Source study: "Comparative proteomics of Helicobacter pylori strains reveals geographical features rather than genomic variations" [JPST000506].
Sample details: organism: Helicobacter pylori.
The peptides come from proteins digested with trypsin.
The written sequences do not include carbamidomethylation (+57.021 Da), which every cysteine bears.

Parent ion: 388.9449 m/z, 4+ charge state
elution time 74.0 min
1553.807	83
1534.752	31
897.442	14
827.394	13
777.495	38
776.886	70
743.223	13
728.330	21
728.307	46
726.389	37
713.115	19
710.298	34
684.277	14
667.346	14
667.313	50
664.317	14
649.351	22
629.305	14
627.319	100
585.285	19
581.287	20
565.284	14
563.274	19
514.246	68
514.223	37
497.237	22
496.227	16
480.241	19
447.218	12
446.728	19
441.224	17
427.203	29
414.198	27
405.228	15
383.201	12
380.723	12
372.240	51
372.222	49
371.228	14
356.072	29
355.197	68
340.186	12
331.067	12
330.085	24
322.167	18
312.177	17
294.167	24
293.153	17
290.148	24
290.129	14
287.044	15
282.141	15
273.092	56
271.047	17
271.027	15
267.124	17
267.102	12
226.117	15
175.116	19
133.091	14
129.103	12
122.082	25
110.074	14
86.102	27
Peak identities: 110.074 is immonium H | 175.116 is y1 | 282.141 is b5-H2O^2 | 290.148 is y2 | 294.167 is b2 | 414.198 is b7^2 | 427.203 is y3 | 480.241 is b4 | 496.227 is y4-H2O | 514.246 is y4 | 563.274 is b5-H2O | 581.287 is b5 | 627.319 is y5 | 664.317 is b6-CH4SO | 710.298 is b6-H2O | 726.389 is y6 | 728.307 is b6 | 776.886 is prec^2 | 827.394 is b7
Top candidate: RHEGTM[+15.9949]VVISHDR (0.99)
PTMs: oxidation on M6 | Chemical formula: C63H105N23O21S | Monoisotopic mass: 1551.7576 Da | Mass error: -4.6 ppm | Explained intensity: 36% | Bonds covered: 10 of 12 | Precursor neutral mass: 1551.750 Da | Stretches of unproven order: R1-H2, E3-G4